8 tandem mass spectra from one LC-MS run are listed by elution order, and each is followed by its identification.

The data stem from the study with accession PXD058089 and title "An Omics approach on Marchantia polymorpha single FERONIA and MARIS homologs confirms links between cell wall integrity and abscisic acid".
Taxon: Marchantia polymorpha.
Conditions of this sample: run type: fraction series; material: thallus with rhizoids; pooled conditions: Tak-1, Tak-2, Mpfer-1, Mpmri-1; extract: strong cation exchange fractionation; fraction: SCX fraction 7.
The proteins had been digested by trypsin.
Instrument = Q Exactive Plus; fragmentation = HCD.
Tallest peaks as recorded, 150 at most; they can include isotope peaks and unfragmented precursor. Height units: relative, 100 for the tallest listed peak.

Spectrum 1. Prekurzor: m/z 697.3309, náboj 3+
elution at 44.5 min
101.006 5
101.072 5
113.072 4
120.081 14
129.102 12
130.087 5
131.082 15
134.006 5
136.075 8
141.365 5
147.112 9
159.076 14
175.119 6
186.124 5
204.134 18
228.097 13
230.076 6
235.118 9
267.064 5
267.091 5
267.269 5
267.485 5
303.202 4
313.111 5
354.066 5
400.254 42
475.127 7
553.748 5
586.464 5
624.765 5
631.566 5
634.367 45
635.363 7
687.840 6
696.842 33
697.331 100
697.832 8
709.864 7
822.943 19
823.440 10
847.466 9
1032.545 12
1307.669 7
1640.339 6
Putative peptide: GTSSSSM[+15.9949]QGFAGQNVPHPVGK selected as M+1
Confidence in the match: strong
Not ruled out: n/a
Elemental formula: C87H137N27O31S; Source protein: UBX domain-containing protein (AXG93_1783s1110, A0A176VDC3)
Assignments: 101.072 is immonium Q, 120.081 is immonium F, 129.102 is y1-H2O+, 130.087 is y1-NH3+, 131.082 is a2+, 147.112 is y1+, 159.076 is b2+, 186.124 is y2-H2O+, 204.134 is y2+, 228.097 is b3-H2O+, 235.118 is PH internal, 303.202 is y3+, 400.254 is y4+, 634.367 is y6+, 709.864 is y14-NH3++, 847.466 is y8+, 1032.545 is y10+, 1307.669 is y13+

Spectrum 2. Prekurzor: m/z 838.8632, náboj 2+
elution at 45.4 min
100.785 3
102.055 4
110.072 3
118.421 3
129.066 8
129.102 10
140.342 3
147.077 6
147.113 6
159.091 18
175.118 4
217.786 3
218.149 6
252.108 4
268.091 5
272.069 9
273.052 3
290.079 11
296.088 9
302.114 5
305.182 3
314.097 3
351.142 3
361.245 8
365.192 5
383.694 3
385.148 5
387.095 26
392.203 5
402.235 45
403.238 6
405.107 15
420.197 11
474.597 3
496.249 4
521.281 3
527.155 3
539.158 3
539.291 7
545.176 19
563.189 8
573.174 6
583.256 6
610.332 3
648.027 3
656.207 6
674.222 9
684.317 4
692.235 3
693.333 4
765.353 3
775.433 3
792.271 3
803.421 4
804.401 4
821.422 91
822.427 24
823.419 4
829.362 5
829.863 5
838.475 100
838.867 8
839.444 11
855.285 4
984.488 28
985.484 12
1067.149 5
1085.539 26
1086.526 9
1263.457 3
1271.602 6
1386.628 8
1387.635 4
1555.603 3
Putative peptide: EC[+57.0215]DWTYPNAHPSAK selected as M+1
Confidence in the match: very strong
Not ruled out: n/a
Elemental formula: C73H102N20O24S
Assignments: 102.055 is a1+, 110.072 is immonium H, 129.102 is y1-H2O+, 147.113 is y1+, 159.091 is immonium W, 218.149 is y2+, 272.069 is b2-H2O+, 290.079 is b2+, 302.114 is DW internal, 305.182 is y3+, 387.095 is b3-H2O+, 402.235 is y4+, 403.238 is y4+ iso1, 405.107 is b3+, 420.197 is PNAH internal, 521.281 is y5-H2O+, 539.291 is y5+, 563.189 is C[+57.0215]DWT internal, 573.174 is b4-H2O+, 610.332 is y6+, 674.222 is b5-H2O+, 692.235 is b5+, 803.421 is y8-H2O+, 804.401 is y8-NH3+, 821.422 is y8+, 822.427 is y8+ iso1, 829.362 is precursor-H2O++, 829.863 is precursor-H2O++ iso1, 855.285 is b6+, 984.488 is y9+, 985.484 is y9+ iso1, 1085.539 is y10+, 1271.602 is y11+, 1386.628 is y12+, 1387.635 is y12+ iso1

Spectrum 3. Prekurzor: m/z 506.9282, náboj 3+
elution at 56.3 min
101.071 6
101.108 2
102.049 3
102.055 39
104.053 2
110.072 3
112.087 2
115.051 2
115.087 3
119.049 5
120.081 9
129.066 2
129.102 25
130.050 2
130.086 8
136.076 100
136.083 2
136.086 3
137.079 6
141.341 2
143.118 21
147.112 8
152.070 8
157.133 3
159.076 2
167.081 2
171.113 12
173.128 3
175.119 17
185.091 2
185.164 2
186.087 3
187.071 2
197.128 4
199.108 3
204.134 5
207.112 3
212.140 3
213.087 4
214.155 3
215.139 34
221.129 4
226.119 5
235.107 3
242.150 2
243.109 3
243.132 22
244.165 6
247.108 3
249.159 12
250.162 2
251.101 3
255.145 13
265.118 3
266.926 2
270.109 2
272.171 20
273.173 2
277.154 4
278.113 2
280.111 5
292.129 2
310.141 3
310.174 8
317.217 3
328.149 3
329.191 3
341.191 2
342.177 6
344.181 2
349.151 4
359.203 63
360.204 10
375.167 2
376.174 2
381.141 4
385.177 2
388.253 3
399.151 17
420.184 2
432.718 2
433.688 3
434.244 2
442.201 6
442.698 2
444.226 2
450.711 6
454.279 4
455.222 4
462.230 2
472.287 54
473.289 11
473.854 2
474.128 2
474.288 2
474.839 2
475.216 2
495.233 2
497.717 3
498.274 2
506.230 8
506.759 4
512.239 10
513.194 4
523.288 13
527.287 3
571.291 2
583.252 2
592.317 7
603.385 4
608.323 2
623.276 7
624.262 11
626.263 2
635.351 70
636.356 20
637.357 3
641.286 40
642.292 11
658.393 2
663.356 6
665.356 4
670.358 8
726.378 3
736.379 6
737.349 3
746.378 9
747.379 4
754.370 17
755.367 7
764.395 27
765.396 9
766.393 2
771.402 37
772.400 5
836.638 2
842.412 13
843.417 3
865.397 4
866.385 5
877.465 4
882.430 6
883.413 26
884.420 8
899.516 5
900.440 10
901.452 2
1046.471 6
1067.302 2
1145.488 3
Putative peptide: KNPDGELEYLSPR selected as M+1
Confidence in the match: very strong
Not ruled out: n/a
Elemental formula: C66H104N18O23
Assignments: 101.108 is a1+, 102.055 is immonium E, 112.087 is immonium R-NH3, 136.076 is immonium Y, 137.079 is immonium Y iso1, 159.076 is GE-CO internal, 167.081 is SP-H2O internal, 175.119 is y1+, 185.091 is SP internal, 187.071 is GE internal, 213.087 is PD internal, 215.139 is EL-CO internal, 226.119 is b2-NH3+, 243.132 is EL internal, 249.159 is YL-CO internal, 250.162 is YL-CO internal iso1, 255.145 is y2-NH3+, 270.109 is PDG internal, 272.171 is y2+, 273.173 is y2+ iso1, 277.154 is YL internal, 341.191 is y3-H2O+, 342.177 is y3-NH3+, 359.203 is y3+, 360.204 is y3+ iso1, 399.151 is PDGE internal, 454.279 is y4-H2O+, 455.222 is b4+, 472.287 is y4+, 473.289 is y4+ iso1, 474.288 is y4+ iso2, 512.239 is b5+, 623.276 is b6-H2O+, 624.262 is b6-NH3+, 635.351 is y5+, 636.356 is y5+ iso1, 637.357 is y5+ iso2, 641.286 is b6+, 642.292 is b6+ iso1, 726.378 is a7+, 737.349 is b7-NH3+, 746.378 is y6-H2O+, 747.379 is y6-H2O+ iso1, 754.370 is b7+, 755.367 is b7+ iso1, 764.395 is y6+, 765.396 is y6+ iso1, 766.393 is y6+ iso2, 865.397 is b8-H2O+, 866.385 is b8-NH3+, 877.465 is y7+, 883.413 is b8+, 884.420 is b8+ iso1, 1046.471 is b9+

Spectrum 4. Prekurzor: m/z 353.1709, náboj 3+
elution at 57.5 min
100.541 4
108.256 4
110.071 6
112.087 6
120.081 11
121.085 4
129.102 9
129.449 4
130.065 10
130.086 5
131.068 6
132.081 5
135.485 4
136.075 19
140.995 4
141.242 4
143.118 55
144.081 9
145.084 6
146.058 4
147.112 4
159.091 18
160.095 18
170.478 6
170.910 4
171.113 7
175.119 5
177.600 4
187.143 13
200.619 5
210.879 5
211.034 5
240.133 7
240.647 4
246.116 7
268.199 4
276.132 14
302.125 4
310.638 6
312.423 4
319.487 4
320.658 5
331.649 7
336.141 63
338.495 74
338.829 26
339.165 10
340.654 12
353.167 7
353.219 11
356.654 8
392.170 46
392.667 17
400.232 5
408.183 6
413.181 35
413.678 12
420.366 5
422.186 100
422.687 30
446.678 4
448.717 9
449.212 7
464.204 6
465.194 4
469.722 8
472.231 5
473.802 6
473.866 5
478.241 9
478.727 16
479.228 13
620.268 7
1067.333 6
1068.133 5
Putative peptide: TIYEIPGAR with a calcium ion in place of two protons (+37.947 Da); the site is not settled
Confidence in the match: strong
Not ruled out: n/a
Source protein: Aminotransferase class I/classII large domain-containing protein (AXG93_4472s1000, A0A176VK80)
Assignments: 112.087 is immonium R-NH3, 136.075 is immonium Y, 175.119 is y1+, 187.143 is a2+, 200.619 is y4++, 319.487 is y8+++, 331.649 is y6-H2O++, 340.654 is y6++, 400.232 is y4+, 413.181 is y7-H2O++, 422.186 is y7++, 422.687 is y7++ iso1, 469.722 is y8-H2O++, 478.727 is y8++, 479.228 is y8++ iso1

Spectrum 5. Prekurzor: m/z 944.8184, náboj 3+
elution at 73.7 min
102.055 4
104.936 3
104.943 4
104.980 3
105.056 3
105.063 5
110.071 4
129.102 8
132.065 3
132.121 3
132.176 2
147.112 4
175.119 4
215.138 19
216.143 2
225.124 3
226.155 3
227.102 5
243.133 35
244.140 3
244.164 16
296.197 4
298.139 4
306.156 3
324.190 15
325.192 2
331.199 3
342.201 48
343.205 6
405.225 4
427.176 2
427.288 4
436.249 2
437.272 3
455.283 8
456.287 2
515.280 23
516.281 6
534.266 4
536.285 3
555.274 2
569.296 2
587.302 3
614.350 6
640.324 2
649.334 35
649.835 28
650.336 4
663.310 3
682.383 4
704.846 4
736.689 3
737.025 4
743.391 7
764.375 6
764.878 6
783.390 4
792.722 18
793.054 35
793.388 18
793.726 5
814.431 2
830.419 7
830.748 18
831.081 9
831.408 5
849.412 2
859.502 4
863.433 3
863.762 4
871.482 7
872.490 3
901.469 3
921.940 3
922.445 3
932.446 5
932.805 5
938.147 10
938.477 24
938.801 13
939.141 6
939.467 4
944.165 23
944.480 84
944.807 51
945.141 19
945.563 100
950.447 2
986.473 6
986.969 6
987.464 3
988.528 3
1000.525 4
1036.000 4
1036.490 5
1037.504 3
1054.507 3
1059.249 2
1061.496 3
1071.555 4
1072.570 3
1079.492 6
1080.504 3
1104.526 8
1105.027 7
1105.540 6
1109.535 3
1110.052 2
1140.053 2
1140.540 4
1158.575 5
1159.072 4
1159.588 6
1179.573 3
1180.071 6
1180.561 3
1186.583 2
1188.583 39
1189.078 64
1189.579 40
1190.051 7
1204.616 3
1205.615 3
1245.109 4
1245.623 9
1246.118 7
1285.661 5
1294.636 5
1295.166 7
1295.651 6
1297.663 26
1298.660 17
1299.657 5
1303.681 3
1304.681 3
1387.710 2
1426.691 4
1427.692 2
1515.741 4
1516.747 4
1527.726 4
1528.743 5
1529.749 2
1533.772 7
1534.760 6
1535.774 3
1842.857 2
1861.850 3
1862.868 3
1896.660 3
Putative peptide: EIVLPAHVEESVTEPEAEKEVPSSPK selected as M+2
Confidence in the match: very strong
Not ruled out: n/a
Elemental formula: C124H200N30O45; Source protein: Uncharacterized protein (AXG93_2381s1380, A0A176VQ56)
Assignments: 102.055 is a1+, 110.071 is immonium H, 129.102 is y1-H2O+, 147.112 is y1+, 215.138 is a2+, 216.143 is a2+ iso1, 225.124 is b2-H2O+, 226.155 is y2-H2O+, 227.102 is EP internal, 243.133 is b2+, 244.164 is y2+, 298.139 is PEA internal, 306.156 is PAH internal, 324.190 is b3-H2O+, 325.192 is b3-H2O+ iso1, 331.199 is y3+, 342.201 is b3+, 343.205 is b3+ iso1, 405.225 is PAHV internal, 427.288 is a4+, 436.249 is y8++, 437.272 is b4-H2O+, 455.283 is b4+, 456.287 is b4+ iso1, 515.280 is y5+, 516.281 is y5+ iso1, 534.266 is PAHVE internal, 536.285 is y10++, 555.274 is PEAEK internal, 614.350 is y6+, 640.324 is y12-H2O++, 649.334 is y12++, 649.835 is y12++ iso1, 650.336 is y12++ iso2, 663.310 is PAHVEE internal, 704.846 is y13-H2O++, 743.391 is y7+, 764.375 is y14++, 764.878 is y14++ iso1, 830.419 is y23+++, 830.748 is y23+++ iso1, 831.081 is y23+++ iso2, 831.408 is y23+++ iso3, 859.502 is b8+, 863.433 is y24+++, 863.762 is y24+++ iso1, 871.482 is y8+, 872.490 is y8+ iso1, 921.940 is y17++, 922.445 is y17++ iso1, 938.147 is precursor-H2O+++, 938.477 is precursor-NH3+++, 986.473 is y18++, 986.969 is y18++ iso1, 987.464 is y18++ iso2, 988.528 is b9+, 1000.525 is y9+, 1036.000 is y19++, 1071.555 is y10+, 1104.526 is y20++, 1105.027 is y20++ iso1, 1140.053 is y21++, 1158.575 is b21++, 1159.072 is b21++ iso1, 1179.573 is y22-H2O++, 1180.071 is y22-NH3++, 1188.583 is y22++, 1189.078 is y22++ iso1, 1189.579 is y22++ iso2, 1204.616 is b11+, 1205.615 is b11+ iso1, 1245.109 is y23++, 1285.661 is b12-H2O+, 1294.636 is y24++, 1297.663 is y12+, 1298.660 is y12+ iso1, 1299.657 is y12+ iso2, 1303.681 is b12+, 1304.681 is b12+ iso1, 1426.691 is y13+, 1427.692 is y13+ iso1, 1515.741 is b14-H2O+, 1516.747 is b14-H2O+ iso1, 1527.726 is y14+, 1533.772 is b14+, 1842.857 is y17+

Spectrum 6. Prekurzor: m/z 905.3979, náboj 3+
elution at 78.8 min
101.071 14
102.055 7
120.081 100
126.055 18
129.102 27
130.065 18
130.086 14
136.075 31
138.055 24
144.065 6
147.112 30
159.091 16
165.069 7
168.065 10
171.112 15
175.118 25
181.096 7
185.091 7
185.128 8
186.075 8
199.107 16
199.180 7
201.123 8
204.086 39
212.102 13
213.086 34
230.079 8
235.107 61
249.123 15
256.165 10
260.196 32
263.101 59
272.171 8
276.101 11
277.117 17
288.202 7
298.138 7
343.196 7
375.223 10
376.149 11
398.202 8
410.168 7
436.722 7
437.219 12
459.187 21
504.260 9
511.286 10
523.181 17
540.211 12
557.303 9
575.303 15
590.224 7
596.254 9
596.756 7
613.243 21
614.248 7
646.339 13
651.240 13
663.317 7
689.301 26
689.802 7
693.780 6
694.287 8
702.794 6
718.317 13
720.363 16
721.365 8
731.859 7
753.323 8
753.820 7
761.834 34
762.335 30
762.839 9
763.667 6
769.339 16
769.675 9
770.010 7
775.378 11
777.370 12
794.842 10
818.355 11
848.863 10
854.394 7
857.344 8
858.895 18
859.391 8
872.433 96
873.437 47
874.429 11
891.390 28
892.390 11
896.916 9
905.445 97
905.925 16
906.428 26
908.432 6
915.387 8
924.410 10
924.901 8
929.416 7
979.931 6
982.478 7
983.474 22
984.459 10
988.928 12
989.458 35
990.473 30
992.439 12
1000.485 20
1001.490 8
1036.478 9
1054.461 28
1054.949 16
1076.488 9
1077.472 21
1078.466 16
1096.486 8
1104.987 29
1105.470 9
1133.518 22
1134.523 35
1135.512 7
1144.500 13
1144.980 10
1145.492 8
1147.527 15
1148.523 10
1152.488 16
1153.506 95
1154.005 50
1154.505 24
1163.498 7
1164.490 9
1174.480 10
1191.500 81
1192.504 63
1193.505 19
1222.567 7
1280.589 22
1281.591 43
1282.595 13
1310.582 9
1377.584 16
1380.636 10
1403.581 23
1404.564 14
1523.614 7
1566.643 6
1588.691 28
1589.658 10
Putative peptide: FEIDRDDWNPDYM[+15.9949]QPEAAEDIK selected as M+1
Confidence in the match: very strong
Not ruled out: n/a
Elemental formula: C118H169N29O43S
Assignments: 101.071 is immonium Q, 102.055 is immonium E, 120.081 is immonium F, 129.102 is y1-H2O+, 130.086 is y1-NH3+, 136.075 is immonium Y, 147.112 is y1+, 159.091 is immonium W, 185.091 is PD-CO internal, 212.102 is NP internal, 213.086 is PD internal, 249.123 is a2+, 260.196 is y2+, 276.101 is M[+15.9949]Q internal, 277.117 is b2+, 298.138 is PEA internal, 375.223 is y3+, 376.149 is PDY internal, 436.722 is y8++, 437.219 is y8++ iso1, 504.260 is y4+, 523.181 is PDYM[+15.9949] internal, 575.303 is y5+, 596.254 is b9++, 596.756 is b9++ iso1, 613.243 is PEAAED internal, 614.248 is PEAAED internal iso1, 646.339 is y6+, 651.240 is PDYM[+15.9949]Q internal, 693.780 is b11-NH3++, 694.287 is b11-NH3++ iso1, 753.323 is y13-NH3++, 753.820 is y13-NH3++ iso1, 761.834 is y13++, 762.335 is y13++ iso1, 762.839 is y13++ iso2, 775.378 is y7+, 857.344 is b13++, 872.433 is y8+, 873.437 is y8+ iso1, 891.390 is b7+, 892.390 is b7+ iso1, 982.478 is y9-H2O+, 983.474 is y9-NH3+, 1000.485 is y9+, 1001.490 is y9+ iso1, 1077.472 is b8+, 1078.466 is b8+ iso1, 1104.987 is y18++, 1105.470 is b18++, 1147.527 is y10+, 1148.523 is y10+ iso1, 1174.480 is b9-NH3+, 1191.500 is b9+, 1192.504 is b9+ iso1, 1193.505 is b9+ iso2, 1310.582 is y11+, 1403.581 is b11+, 1566.643 is b12+

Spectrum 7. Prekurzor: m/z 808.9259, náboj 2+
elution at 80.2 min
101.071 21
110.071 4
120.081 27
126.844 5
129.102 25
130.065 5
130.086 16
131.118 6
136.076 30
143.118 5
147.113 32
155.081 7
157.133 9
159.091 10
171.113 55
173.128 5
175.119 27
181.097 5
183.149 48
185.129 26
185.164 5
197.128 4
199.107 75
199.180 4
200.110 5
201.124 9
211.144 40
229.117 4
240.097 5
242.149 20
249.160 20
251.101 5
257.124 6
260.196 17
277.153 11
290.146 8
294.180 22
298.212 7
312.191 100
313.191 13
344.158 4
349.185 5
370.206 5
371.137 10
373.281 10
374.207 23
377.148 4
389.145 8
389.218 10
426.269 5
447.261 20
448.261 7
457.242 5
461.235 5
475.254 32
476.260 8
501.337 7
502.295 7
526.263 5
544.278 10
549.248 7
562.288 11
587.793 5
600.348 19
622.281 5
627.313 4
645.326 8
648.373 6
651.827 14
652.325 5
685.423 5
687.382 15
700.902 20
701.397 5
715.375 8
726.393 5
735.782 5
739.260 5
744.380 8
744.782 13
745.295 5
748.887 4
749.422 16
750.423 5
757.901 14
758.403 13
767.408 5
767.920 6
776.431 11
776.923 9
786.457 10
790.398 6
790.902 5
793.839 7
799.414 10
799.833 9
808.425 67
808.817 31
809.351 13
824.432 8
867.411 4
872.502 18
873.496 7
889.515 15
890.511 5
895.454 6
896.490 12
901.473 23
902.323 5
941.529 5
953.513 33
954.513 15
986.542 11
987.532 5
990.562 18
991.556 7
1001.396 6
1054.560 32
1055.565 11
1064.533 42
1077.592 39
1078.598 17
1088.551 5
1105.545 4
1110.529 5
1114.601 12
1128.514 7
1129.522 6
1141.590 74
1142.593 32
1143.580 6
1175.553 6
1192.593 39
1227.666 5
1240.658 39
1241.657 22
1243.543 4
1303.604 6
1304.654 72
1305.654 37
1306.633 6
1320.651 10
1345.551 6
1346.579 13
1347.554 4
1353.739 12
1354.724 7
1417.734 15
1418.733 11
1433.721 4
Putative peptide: TPIYSTGFTM[+15.9949]QLIK selected as M+1
Confidence in the match: very strong
Not ruled out: n/a
Elemental formula: C74H118N16O22S
Assignments: 101.071 is immonium Q, 120.081 is immonium F, 129.102 is y1-H2O+, 130.086 is y1-NH3+, 136.076 is immonium Y, 147.113 is y1+, 171.113 is a2+, 181.097 is b2-H2O+, 183.149 is PI-CO internal, 199.107 is b2+, 200.110 is b2+ iso1, 211.144 is PI internal, 242.149 is QL internal, 249.160 is IY-CO internal, 251.101 is YS internal, 260.196 is y2+, 277.153 is IY internal, 294.180 is b3-H2O+, 312.191 is b3+, 373.281 is y3+, 374.207 is PIY internal, 377.148 is TM[+15.9949]Q internal, 447.261 is a4+, 448.261 is a4+ iso1, 457.242 is b4-H2O+, 475.254 is b4+, 476.260 is b4+ iso1, 501.337 is y4+, 544.278 is b5-H2O+, 562.288 is b5+, 645.326 is b6-H2O+, 648.373 is y5+, 685.423 is y6-CH4SO+, 748.887 is y13-H2O++, 749.422 is y6+, 750.423 is y6+ iso1, 757.901 is y13++, 758.403 is y13++ iso1, 799.414 is precursor-H2O++, 808.425 is precursor++, 889.515 is y8-CH4SO+, 890.511 is y8-CH4SO+ iso1, 896.490 is y7+, 953.513 is y8+, 954.513 is y8+ iso1, 990.562 is y9-CH4SO+, 1054.560 is y9+, 1055.565 is y9+ iso1, 1077.592 is y10-CH4SO+, 1078.598 is y10-CH4SO+ iso1, 1141.590 is y10+, 1142.593 is y10+ iso1, 1240.658 is y11-CH4SO+, 1241.657 is y11-CH4SO+ iso1, 1304.654 is y11+, 1305.654 is y11+ iso1, 1353.739 is y12-CH4SO+, 1417.734 is y12+, 1418.733 is y12+ iso1

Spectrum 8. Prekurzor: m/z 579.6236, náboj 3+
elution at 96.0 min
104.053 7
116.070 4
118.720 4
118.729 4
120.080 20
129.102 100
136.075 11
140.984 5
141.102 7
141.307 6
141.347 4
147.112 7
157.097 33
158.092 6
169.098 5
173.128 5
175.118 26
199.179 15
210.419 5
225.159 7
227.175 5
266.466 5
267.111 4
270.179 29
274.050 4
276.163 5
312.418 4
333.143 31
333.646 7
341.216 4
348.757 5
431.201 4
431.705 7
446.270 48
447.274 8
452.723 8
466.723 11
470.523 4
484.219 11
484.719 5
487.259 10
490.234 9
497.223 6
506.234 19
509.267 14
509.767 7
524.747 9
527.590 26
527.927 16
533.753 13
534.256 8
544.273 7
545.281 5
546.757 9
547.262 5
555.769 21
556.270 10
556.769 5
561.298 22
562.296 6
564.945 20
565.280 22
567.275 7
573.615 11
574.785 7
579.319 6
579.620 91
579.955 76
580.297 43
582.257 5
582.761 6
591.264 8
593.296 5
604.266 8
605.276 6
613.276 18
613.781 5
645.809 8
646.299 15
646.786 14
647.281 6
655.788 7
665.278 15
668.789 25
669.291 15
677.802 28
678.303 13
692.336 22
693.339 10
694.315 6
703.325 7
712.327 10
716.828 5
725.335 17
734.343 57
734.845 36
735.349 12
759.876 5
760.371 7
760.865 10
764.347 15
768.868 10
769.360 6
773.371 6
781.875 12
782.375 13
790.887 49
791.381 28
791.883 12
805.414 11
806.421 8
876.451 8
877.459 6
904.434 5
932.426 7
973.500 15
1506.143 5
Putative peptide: GVLLEDVPALMDGLTR with a calcium ion in place of two protons (+37.947 Da); the site is not settled
Confidence in the match: strong
Not ruled out: n/a
Source protein: Ferredoxin--nitrite reductase, chloroplastic (Mp_3g24720, A0AAF6B4F9)
Assignments: 104.053 is immonium M, 129.102 is a2+, 141.102 is PA-CO internal, 157.097 is b2+, 158.092 is y1-NH3+, 169.098 is PA internal, 175.118 is y1+, 199.179 is LL-CO internal, 227.175 is LL internal, 270.179 is b3+, 276.163 is y2+, 446.270 is y4+, 447.274 is y4+ iso1, 487.259 is y9++, 527.590 is y14+++, 527.927 is y14+++ iso1, 544.273 is y5-NH3+, 545.281 is y5-NH3+ iso1, 561.298 is y5+, 562.296 is y5+ iso1, 573.615 is precursor-H2O+++, 579.620 is precursor+++, 579.955 is precursor+++ iso1, 604.266 is y11-H2O++, 613.276 is y11++, 613.781 is y11++ iso1, 665.278 is b6+, 668.789 is y12-H2O++, 669.291 is y12-H2O++ iso1, 677.802 is y12++, 678.303 is y12++ iso1, 692.336 is y6+, 693.339 is y6+ iso1, 725.335 is y13-H2O++, 734.343 is y13++, 734.845 is y13++ iso1, 735.349 is y13++ iso2, 764.347 is b7+, 781.875 is y14-H2O++, 782.375 is y14-NH3++, 790.887 is y14++, 791.381 is y14++ iso1, 791.883 is y14++ iso2, 805.414 is y7+, 806.421 is y7+ iso1, 876.451 is y8+, 877.459 is y8+ iso1, 904.434 is a9+, 932.426 is b9+, 973.500 is y9+